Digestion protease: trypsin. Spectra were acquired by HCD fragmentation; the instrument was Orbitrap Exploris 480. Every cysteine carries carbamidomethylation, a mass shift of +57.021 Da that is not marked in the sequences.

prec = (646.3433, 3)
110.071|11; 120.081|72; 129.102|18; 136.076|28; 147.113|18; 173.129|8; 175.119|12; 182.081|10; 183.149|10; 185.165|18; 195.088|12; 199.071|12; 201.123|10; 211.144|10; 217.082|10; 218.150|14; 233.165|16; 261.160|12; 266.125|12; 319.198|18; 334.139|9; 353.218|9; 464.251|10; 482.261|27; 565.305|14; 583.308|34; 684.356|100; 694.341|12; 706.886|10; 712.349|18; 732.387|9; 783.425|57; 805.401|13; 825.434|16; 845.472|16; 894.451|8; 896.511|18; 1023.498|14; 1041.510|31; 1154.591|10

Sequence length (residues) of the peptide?
17 residues long.

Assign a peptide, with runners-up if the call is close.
{"[Gln->pyro-Glu]-QKIETELSELVTTYTAK": 0.99}

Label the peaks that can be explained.
129.102 is y1-H2O, 136.076 is immonium Y, 147.113 is y1, 199.071 is SE-H2O internal, 201.123 is y2-NH3, 217.082 is SE internal, 218.150 is y2, 319.198 is y3, 353.218 is b3, 464.251 is b4-H2O, 482.261 is b4, 583.308 is b5, 684.356 is y6, 694.341 is b6-H2O, 712.349 is b6, 783.425 is y7, 825.434 is b7, 894.451 is b8-H2O, 896.511 is y8, 1023.498 is b9-H2O, 1041.510 is b9, 1154.591 is b10

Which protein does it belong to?
Sugar ABC transporter substrate-binding protein (GQ588_00960, A0A857DFQ7), residues 178 to 194.

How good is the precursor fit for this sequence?
The calculated m/z equals 646.3420; accordingly, the error equals +2.1 ppm.

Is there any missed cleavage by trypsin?
1 altogether: after K2.

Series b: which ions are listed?
b3, b4, b5, b6, b7, b9 and b10.